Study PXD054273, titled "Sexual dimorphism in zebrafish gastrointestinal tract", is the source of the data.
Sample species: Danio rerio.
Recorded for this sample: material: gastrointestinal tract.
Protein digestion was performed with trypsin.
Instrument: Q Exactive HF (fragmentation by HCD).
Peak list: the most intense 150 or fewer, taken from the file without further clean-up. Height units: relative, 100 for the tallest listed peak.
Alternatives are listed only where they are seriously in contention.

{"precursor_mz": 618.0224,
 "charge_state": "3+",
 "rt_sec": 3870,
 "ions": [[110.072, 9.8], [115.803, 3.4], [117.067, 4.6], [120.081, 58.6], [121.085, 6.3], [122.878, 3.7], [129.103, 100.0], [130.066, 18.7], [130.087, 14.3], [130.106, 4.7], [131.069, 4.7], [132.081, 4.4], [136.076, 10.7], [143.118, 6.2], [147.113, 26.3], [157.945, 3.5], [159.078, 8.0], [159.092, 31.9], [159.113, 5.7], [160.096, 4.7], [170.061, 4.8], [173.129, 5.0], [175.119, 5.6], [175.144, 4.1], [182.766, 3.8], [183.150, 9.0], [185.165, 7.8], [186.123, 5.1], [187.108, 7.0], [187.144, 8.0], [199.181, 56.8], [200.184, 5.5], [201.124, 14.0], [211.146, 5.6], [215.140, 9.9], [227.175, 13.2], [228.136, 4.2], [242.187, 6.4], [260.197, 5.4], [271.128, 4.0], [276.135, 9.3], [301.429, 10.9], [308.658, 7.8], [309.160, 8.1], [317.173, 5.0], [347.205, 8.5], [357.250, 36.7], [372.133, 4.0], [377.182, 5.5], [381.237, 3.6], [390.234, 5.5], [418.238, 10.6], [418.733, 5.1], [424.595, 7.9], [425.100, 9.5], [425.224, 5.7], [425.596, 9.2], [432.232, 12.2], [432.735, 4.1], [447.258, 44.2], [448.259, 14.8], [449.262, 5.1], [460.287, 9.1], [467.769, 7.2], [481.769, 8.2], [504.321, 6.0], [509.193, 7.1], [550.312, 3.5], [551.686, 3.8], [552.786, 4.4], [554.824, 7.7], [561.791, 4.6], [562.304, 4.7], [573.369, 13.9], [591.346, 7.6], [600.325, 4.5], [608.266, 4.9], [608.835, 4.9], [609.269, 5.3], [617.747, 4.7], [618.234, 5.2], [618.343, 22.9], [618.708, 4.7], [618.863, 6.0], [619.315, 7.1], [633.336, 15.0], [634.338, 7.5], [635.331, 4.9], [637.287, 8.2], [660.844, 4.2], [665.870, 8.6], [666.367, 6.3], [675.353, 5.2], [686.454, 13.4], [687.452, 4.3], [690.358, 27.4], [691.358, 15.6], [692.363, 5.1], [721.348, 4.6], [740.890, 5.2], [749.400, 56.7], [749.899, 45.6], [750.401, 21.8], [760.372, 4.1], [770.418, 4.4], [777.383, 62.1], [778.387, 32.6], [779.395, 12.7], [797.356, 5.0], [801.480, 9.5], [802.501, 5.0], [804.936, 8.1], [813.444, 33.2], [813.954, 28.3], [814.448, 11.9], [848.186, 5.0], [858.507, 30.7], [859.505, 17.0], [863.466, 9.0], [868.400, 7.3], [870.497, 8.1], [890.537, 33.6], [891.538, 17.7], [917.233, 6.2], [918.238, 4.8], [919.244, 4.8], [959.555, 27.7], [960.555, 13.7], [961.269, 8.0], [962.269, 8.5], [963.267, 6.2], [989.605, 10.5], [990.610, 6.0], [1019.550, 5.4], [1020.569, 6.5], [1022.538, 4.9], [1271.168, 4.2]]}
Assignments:
* 110.072 = immonium H
* 120.081 = immonium F
* 121.085 = immonium F isotope
* 129.103 = y1-H2O
* 130.087 = y1-NH3
* 130.106 = y1-H2O isotope
* 147.113 = y1
* 199.181 = a2
* 200.184 = a2 isotope
* 227.175 = b2
* 242.187 = y2-H2O
* 260.197 = y2
* 357.250 = y3
* 372.133 = int. PC(cam)N
* 432.232 = b7++
* 432.735 = b7++ isotope
* 481.769 = b8++
* 504.321 = y4
* 509.193 = int. PC(cam)NH
* 554.824 = y10-H2O++
* 591.346 = y5
* 608.266 = int. PC(cam)NHV
* 665.870 = b12-H2O++
* 666.367 = b12-H2O++ isotope
* 721.348 = int. PC(cam)NHVL
* 740.890 = y13-NH3++
* 749.400 = y13++
* 749.899 = y13++ isotope
* 750.401 = y13++ 2nd isotope
* 804.936 = y14-NH3++
* 813.444 = y14++
* 863.466 = b7
* 890.537 = y8
* 891.538 = y8 isotope
* 989.605 = y9
* 990.610 = y9 isotope
Rank 1: IIKPC(cam)NHVLSVSFPIK
Posterior probability: 0.99
Mods: carbamidomethylation on C5; Elemental formula: C86H142N22O21S; Theoretical neutral mass: 1851.0441 Da; Matched intensity: 41%; Bond coverage: 9 of 15; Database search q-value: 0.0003; Precursor neutral mass: 1851.045 Da; Residues whose order the peaks leave open: P4-H7, L9-V11
Likely co-fragmented peptide: AGFTGDILLTAR [z=2] - y1 175.119, b3 276.135, y3 347.205, b4 377.182, y4 460.287, y6 686.454, y7 801.480, y8 858.507, y9 959.555